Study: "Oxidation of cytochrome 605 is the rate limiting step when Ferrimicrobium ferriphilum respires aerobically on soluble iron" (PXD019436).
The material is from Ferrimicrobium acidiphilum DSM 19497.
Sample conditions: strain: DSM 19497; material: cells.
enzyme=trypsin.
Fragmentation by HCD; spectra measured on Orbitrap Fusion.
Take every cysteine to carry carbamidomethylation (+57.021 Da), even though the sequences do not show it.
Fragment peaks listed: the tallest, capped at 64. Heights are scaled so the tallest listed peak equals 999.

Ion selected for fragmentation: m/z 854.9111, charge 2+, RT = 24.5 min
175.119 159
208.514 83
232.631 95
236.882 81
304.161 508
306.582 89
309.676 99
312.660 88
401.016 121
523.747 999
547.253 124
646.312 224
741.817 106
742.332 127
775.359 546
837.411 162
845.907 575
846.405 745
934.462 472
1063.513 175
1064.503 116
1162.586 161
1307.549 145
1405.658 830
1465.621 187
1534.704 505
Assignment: LLSAYDRDEVGGEER - 99%
PTMs: none | Formula: C71H113N21O28 | Calculated monoisotopic mass: 1707.8064 Da | Mass error: +0.7 ppm | Backbone bonds with an ion: 6 of 14 | Neutral mass: 1707.808 Da | Specificity: one end was not made by the enzyme | Stretches of unproven order: L1-D6, R7-D8, G11-E13
Labelled peaks:
175.119 159 y1
208.514 83 ?
232.631 95 ?
236.882 81 ?
304.161 508 y2
306.582 89 ?
309.676 99 ?
312.660 88 ?
401.016 121 ?
523.747 999 y9++
547.253 124 y5
646.312 224 y6
741.817 106 ?
742.332 127 ?
775.359 546 y7
837.411 162 ?
845.907 575 precursor-H2O++
846.405 745 precursor-NH3++
934.462 472 b8
1063.513 175 b9
1064.503 116 ?
1162.586 161 b10
1307.549 145 y11-NH3
1405.658 830 b13
1465.621 187 y13-NH3
1534.704 505 b14